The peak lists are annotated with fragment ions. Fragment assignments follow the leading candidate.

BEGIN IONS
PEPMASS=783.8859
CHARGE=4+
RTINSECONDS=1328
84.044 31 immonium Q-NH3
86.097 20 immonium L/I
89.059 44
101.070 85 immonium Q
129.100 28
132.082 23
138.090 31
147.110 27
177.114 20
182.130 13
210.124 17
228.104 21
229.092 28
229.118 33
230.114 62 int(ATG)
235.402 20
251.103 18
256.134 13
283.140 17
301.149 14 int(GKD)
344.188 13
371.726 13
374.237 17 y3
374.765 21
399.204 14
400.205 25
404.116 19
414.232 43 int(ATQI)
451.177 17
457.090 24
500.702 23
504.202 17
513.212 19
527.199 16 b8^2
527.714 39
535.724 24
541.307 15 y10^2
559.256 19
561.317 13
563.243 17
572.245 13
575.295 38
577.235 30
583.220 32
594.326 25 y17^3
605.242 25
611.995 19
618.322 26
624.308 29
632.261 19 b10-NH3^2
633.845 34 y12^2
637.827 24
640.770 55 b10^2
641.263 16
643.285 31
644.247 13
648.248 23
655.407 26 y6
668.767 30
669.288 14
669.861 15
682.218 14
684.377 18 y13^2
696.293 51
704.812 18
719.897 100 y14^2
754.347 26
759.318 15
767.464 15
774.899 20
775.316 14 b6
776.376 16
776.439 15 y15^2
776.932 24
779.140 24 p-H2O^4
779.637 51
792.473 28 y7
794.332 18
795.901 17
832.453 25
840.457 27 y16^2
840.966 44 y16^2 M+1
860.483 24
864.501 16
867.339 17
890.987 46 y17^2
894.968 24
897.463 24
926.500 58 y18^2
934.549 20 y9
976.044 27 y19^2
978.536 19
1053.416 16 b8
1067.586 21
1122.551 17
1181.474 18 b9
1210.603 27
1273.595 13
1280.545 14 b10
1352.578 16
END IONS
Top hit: WGKDC[Carbamidomethyl]QDYQVATQIATGQFAAHPAIQVK via the M+1 peak (probable)
Modified residues: carbamidomethylation on C5 | Formula: C139H211N39O42S | Calculated monoisotopic mass: 3130.5295 Da | Intensity explained: 37% | Precursor neutral mass: 3131.514 Da (M+1 peak) | Order not shown by the fragments: W1-Q6, D7-Y8, G17-Q18, P23-I25, Q26-K28

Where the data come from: The protein sample was treated with trypsin for digestion. Fragmentation mode: CID.